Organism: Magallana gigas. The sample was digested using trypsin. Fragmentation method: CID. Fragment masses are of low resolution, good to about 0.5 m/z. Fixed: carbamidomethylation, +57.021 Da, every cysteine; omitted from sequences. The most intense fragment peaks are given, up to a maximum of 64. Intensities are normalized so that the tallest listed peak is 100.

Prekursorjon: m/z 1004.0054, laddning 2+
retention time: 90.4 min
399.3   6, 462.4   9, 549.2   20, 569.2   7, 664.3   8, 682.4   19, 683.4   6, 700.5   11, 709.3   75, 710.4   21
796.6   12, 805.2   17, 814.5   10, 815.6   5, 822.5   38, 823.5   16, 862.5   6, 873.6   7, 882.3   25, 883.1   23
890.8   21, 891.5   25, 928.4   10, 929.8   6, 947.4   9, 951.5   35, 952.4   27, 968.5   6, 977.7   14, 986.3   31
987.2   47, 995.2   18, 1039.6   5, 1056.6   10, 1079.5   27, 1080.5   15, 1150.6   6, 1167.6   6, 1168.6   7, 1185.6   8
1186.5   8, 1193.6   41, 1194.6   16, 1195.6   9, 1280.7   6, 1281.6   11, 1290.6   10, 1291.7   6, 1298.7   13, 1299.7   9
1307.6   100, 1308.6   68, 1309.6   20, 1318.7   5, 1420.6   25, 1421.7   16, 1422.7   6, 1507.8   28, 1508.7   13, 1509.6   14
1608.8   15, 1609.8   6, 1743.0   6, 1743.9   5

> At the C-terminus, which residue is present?
Lysine (K).

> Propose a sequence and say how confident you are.
1. LLGDTSINNQEICSTITK [99%]

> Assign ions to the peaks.
1307.6 = y11, 709.3 = y6, 1308.6 = y11+i, 1193.6 = y10, 822.5 = y7, 951.5 = y8, 1507.8 = y13, 1079.5 = y9, 952.4 = y8+i, 1420.6 = y12, 710.4 = y6+i, 549.2 = y5, 682.4 = b7-18, 995.2 = parent-18(2+), 1421.7 = y12+i, 1194.6 = y10+i, 823.5 = y7+i, 1608.8 = y14, 1080.5 = y9+i, 1508.7 = y13+i, 1298.7 = b12, 700.5 = b7, 1281.6 = b12-17, 1290.6 = y11-17, 928.4 = b9, 1056.6 = b10, 814.5 = b8, 947.4 = y17(2+), 1299.7 = b12+i, 462.4 = y4, 1185.6 = b11, 1186.5 = b11+i, 1168.6 = b11-17, 569.2 = b6-18, 399.3 = b4, 1167.6 = b11-18, 1280.7 = b12-18, 1291.7 = y11-17+i, 862.5 = y15(2+), 1609.8 = y14+i, 1039.6 = b10-17, 815.6 = b8+i

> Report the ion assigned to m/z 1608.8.
The peak at m/z 1608.8 is y14: the last 14 residues (TSINNQEICSTITK), charge 1+.

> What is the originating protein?
Dolichyl-diphosphooligosaccharide--protein glycosyltransferase subunit 2 (CGI_10009177, K1QHM2), residues 60 to 77; number of other genes with the same peptide: 1.

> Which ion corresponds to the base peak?
You are looking at y11 at m/z 1307.6, which corresponds to the last 11 residues (NNQEICSTITK), charge 1+.